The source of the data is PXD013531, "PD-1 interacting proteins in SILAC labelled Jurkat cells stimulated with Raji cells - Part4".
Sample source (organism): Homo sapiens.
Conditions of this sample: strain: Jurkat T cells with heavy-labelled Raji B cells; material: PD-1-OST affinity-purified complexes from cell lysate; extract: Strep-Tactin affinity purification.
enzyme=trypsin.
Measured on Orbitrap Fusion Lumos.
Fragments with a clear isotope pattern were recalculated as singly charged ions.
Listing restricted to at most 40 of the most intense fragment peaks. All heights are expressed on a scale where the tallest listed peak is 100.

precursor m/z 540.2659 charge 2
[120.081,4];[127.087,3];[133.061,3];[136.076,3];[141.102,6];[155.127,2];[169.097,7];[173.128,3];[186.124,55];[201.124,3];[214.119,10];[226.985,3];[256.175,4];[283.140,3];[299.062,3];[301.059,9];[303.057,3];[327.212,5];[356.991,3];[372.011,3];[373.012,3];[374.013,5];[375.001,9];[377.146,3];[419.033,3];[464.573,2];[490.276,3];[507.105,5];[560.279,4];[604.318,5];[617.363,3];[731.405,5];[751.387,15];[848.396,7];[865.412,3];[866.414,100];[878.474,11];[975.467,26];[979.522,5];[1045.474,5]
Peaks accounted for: 155.13 y1; 256.18 y2; 327.21 y3; 490.28 y4; 604.32 y5; 751.39 y6; 866.41 y7; 214.12 b2; 848.40 y7-H2O; 186.12 a2; 377.15 internal DFN; 120.08 Imm-F; 136.08 Imm-Y
Sequence: NVDFNYATK[+8.0142] [99%]
Modifications: a heavy SILAC label on K9
Elemental formula: C42[13C]6H70N10[15N]2O16
Calculated mass: 1078.5175 Da
Matched intensity: 61%
Backbone bonds with an ion: 7 of 8
Protein's organism: Homo sapiens
Measured neutral mass: 1078.517 Da